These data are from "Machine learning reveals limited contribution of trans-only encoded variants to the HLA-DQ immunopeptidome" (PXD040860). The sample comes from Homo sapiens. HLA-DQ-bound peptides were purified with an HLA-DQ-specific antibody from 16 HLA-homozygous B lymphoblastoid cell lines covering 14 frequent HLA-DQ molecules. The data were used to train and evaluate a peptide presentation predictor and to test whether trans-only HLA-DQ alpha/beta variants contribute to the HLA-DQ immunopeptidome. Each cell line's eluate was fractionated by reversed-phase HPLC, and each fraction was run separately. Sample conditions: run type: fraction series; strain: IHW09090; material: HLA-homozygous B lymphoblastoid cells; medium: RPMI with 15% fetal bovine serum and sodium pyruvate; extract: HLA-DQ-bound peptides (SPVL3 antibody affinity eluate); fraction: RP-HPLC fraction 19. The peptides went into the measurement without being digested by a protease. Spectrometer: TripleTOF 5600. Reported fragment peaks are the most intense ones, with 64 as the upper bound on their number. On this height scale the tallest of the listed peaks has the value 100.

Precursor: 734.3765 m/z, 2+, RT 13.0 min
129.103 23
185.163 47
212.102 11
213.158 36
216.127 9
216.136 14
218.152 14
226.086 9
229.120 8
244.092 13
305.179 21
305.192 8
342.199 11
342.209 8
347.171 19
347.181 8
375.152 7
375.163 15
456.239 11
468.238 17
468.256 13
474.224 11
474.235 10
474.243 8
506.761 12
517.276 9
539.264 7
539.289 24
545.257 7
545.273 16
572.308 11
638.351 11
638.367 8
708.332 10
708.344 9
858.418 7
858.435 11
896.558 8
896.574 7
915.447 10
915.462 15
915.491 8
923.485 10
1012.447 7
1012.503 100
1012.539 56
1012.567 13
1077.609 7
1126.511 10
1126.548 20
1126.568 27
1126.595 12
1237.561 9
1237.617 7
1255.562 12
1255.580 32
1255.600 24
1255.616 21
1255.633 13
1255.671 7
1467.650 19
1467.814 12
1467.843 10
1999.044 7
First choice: LVENPGGYVAYSKA, very high
Chemical formula: C67H102N16O21 | Monoisotopic mass: 1466.7405 Da | Precursor mass error: -1.4 ppm | Share of listed intensity explained: 45% | Bonds covered: 10 of 13 | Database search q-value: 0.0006 | Source protein: Transferrin receptor protein 1 (TFRC, P02786) | Protein positions: 212-225 | Precursor neutral mass: 1466.738 Da
Peak annotations: 1012.503 -> y10, 185.163 -> a2, 213.158 -> b2, 1255.600 -> y12, 539.289 -> y5, 305.179 -> y3, 1126.548 -> y11, 468.238 -> y4, 545.273 -> internal-PGGYVA, 915.462 -> y9, 375.163 -> internal-PGGY, 218.152 -> y2, 506.761 -> y10²⁺, 342.199 -> b3, 212.102 -> internal-PGG, 858.435 -> y8, 638.351 -> y6, 456.239 -> b4, 474.235 -> internal-PGGYV, 1237.561 -> y12-H2O